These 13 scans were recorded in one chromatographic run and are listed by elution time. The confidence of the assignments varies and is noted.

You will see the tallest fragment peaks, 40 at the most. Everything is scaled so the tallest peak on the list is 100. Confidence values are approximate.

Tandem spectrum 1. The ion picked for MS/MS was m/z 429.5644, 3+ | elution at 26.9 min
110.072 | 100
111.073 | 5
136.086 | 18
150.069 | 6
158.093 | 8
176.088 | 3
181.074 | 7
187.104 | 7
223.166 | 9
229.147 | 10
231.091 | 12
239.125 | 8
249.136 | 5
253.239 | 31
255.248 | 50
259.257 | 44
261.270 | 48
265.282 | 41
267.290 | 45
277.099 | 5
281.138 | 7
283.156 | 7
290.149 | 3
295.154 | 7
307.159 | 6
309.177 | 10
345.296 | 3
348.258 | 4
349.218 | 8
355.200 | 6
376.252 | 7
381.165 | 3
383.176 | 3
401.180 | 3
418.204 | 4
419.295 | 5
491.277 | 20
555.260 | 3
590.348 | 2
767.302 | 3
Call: (tmtpro)-ADVAAHQDR 0.65
Ions assigned: immonium H = 110.072, y1-NH3 = 158.093, y2 = 290.149, a1 = 348.258, b1 = 376.252, y3-NH3 = 401.180, y3 = 418.204, b2 = 491.277, y4 = 555.260, b3 = 590.348

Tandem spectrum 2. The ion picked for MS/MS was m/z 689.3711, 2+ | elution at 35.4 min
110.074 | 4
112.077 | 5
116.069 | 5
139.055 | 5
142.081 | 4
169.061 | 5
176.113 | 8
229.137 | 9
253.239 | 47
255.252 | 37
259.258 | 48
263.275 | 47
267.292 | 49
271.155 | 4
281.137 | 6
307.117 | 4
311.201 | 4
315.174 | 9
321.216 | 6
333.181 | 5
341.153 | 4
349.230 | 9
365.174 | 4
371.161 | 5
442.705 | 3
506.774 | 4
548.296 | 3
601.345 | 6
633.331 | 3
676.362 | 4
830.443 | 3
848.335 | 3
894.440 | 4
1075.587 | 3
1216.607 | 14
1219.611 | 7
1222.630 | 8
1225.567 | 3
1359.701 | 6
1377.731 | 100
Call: (tmtpro)-QDQTGQLQR 0.40
Ions assigned: b2 = 548.296, y5 = 601.345, b3 = 676.362, y7 = 830.443, b7 = 1075.587

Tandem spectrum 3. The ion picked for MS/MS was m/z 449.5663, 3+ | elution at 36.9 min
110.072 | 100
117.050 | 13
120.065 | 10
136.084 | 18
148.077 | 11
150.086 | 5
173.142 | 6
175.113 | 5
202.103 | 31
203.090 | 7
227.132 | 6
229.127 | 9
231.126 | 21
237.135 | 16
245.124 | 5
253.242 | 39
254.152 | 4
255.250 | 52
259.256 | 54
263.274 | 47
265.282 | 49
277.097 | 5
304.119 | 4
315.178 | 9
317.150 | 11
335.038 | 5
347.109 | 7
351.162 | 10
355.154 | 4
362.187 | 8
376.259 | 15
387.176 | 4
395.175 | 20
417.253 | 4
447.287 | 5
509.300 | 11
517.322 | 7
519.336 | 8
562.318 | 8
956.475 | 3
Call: no reliable match

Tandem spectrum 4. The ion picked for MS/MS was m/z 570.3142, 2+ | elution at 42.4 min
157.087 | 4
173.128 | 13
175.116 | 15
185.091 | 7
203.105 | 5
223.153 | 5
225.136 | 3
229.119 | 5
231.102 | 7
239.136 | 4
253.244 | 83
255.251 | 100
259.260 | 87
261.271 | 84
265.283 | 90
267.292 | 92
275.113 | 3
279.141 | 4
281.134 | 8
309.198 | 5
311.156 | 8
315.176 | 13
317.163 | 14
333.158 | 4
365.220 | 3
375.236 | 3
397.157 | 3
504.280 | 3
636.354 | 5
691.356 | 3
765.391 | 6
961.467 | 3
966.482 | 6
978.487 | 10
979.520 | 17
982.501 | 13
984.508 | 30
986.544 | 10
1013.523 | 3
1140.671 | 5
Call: (tmtpro)-TTEESLR 0.45
Ions assigned: y1 = 175.116, y5++ = 317.163, y3 = 375.236, y4 = 504.280, b3 = 636.354, b4 = 765.391

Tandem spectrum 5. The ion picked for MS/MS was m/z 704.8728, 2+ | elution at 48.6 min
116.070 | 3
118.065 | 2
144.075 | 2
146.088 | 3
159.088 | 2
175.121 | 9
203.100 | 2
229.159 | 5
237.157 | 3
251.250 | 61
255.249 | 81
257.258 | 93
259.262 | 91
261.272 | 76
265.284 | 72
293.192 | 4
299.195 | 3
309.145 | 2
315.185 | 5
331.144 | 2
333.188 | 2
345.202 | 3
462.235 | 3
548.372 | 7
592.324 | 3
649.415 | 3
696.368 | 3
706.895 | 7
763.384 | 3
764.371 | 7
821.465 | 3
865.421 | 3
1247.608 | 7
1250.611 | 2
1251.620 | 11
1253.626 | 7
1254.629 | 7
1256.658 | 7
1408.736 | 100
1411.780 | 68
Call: (tmtpro)-AQQISDEASR 0.35
Ions assigned: y1 = 175.121, y3 = 333.188, y4 = 462.235, precursor-NH3++ = 696.368, precursor = 1408.736

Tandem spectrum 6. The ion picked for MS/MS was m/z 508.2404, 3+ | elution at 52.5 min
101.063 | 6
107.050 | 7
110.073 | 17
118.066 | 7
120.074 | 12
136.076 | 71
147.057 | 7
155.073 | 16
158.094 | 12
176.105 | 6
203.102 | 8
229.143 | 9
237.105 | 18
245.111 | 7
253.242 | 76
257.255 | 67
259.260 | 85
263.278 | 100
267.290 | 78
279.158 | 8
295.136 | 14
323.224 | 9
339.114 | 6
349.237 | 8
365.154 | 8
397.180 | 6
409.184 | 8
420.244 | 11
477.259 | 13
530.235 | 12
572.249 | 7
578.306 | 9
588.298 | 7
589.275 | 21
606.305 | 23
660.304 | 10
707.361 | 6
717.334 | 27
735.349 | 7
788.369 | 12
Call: (tmtpro)-DGEEAGAYD(-h2o)GPR 0.85
Precursor mass error: -1.8 ppm
Ions assigned: immonium Y = 136.076, y1-NH3 = 158.094, y5++ = 295.136, y4-NH3 = 409.184, b1 = 420.244, b2 = 477.259, y5-NH3 = 572.249, a3 = 578.306, b3-H2O = 588.298, y5 = 589.275, b3 = 606.305, y6 = 660.304, y7 = 717.334, b4 = 735.349, y8 = 788.369

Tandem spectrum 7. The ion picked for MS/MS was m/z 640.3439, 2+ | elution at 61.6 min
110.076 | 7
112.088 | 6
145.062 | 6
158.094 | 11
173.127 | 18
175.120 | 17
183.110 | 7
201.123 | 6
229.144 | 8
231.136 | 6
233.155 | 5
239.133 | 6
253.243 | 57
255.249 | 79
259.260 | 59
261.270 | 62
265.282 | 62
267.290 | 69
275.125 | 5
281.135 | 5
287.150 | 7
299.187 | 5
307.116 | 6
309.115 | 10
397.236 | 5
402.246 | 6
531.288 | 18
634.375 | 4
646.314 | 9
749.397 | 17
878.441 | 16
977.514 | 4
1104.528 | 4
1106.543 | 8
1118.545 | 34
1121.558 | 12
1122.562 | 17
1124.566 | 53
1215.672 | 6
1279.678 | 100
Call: (tmtpro)-SIEDELNR 0.50; else (tmtpro)-LSEDEVQR 0.10; else (tmtpro)-SIEDEVQR 0.05
Ions assigned for the first candidate: immonium R-NH3 = 112.088, y1-NH3 = 158.094, y1 = 175.120, y3 = 402.246, y4 = 531.288, b3 = 634.375, y5 = 646.314, b4 = 749.397, b5 = 878.441, precursor = 1279.678

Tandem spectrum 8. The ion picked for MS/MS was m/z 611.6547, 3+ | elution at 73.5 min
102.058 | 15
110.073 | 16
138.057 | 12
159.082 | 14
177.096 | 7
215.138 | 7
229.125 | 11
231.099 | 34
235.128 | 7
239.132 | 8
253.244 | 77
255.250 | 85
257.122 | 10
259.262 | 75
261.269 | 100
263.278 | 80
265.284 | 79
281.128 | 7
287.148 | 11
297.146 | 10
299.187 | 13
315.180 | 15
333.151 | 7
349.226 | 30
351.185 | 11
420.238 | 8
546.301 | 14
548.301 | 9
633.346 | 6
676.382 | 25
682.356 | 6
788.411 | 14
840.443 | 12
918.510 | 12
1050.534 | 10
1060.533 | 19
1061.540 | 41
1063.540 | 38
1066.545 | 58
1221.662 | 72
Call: (tmtpro)-DQTTELSAELQHR picked at isotope +1 0.30
Ions assigned: immonium H = 110.073, b1 = 420.238, b2 = 548.301, y5 = 682.356, y7 = 840.443, b7-H2O = 1061.540

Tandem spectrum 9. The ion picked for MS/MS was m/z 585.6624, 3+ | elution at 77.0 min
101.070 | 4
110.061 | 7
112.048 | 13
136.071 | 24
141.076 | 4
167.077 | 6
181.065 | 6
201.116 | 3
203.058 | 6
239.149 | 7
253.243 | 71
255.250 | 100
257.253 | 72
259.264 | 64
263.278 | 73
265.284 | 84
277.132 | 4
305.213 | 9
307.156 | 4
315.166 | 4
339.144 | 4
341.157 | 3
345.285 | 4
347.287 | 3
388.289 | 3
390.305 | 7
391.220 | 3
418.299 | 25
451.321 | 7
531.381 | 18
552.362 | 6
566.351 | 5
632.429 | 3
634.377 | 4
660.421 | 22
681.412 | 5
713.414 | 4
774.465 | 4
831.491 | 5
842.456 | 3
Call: (tmtpro)-IIENGENEK(tmtpro)T 0.90
Precursor mass error: -3.0 ppm
Ions assigned: cleaved tag = 305.213, a1 = 390.305, b1 = 418.299, b2 = 531.381, y2 = 552.362, a3 = 632.429, b3 = 660.421, y3 = 681.412, b4 = 774.465, b5 = 831.491

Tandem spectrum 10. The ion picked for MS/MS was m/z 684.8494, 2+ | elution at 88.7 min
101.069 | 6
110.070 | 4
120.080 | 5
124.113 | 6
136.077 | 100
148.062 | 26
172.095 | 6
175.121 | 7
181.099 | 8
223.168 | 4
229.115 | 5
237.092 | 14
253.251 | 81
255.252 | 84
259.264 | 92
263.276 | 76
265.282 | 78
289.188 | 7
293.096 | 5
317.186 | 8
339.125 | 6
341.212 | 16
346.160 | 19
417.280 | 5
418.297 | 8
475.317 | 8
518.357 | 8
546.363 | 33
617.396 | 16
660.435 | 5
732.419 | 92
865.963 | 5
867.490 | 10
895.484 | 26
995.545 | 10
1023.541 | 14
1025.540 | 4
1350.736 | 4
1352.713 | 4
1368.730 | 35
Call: (tmtpro)-IGAADYQPTE 0.99
Precursor mass error: -3.7 ppm
Ions assigned: immonium Y = 136.077, y1 = 148.062, y3 = 346.160, b1 = 418.297, b2 = 475.317, a3 = 518.357, b4 = 617.396, b5 = 732.419, a6 = 867.490, b6 = 895.484, a7 = 995.545, b7 = 1023.541

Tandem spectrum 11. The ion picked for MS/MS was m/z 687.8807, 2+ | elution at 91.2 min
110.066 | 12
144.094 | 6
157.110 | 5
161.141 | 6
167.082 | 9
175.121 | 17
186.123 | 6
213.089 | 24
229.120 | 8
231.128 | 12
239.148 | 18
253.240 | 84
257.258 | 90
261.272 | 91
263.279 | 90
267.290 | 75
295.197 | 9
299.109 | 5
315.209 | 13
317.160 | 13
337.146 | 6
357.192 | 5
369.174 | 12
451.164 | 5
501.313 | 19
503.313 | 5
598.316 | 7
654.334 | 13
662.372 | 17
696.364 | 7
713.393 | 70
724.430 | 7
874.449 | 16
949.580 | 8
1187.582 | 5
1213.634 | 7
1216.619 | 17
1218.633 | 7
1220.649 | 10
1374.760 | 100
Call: (tmtpro)-LEDPDLNVR 0.45
Ions assigned: y1-H2O = 157.110, y1 = 175.121, y4 = 501.313, b3 = 662.372, y6-NH3 = 696.364, y6 = 713.393, b5 = 874.449, precursor = 1374.760

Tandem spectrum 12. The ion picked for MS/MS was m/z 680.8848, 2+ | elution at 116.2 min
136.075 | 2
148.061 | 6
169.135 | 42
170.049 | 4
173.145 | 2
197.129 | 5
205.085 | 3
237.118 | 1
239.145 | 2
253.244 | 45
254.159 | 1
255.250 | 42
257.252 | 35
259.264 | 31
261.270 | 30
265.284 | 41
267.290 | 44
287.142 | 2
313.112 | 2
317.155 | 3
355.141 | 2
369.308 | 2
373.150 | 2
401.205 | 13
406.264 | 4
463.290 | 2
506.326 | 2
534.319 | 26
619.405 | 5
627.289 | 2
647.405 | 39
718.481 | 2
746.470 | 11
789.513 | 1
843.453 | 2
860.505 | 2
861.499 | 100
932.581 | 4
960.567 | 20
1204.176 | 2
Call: (tmtpro)-TGAIVDVPVGE 0.99
Precursor mass error: -1.5 ppm
Organism: Cricetulus griseus
Ions assigned: y1 = 148.061, y2 = 205.085, y4 = 401.205, b1 = 406.264, b2 = 463.290, a3 = 506.326, b3 = 534.319, b4 = 647.405, a5 = 718.481, b5 = 746.470, b6 = 861.499, a7 = 932.581, b7 = 960.567

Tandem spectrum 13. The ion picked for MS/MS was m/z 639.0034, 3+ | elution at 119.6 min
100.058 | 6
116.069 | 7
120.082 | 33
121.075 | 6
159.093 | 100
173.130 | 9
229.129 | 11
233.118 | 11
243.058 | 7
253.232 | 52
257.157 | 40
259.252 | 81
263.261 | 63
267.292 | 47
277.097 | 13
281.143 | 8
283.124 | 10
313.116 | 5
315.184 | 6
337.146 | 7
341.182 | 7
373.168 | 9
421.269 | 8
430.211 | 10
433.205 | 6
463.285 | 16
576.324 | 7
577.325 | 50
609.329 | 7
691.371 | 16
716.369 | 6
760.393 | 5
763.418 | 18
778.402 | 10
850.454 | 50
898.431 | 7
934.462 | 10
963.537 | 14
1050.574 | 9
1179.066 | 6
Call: (tmtpro)-GTNNSSSISGVWVFR 0.99
Precursor mass error: -1.9 ppm
Ions assigned: immonium F = 120.082, immonium W = 159.093, SGVW internal = 430.211, b2 = 463.285, b3 = 577.325, b4 = 691.371, b5-H2O = 760.393, y6 = 763.418, b5 = 778.402, y7 = 850.454, b7-H2O = 934.462, y8 = 963.537, y9 = 1050.574

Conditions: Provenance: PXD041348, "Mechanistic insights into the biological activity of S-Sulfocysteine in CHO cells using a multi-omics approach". Source species: Cricetulus griseus. Cleaved with trypsin. The spectra were recorded on timsTOF Pro.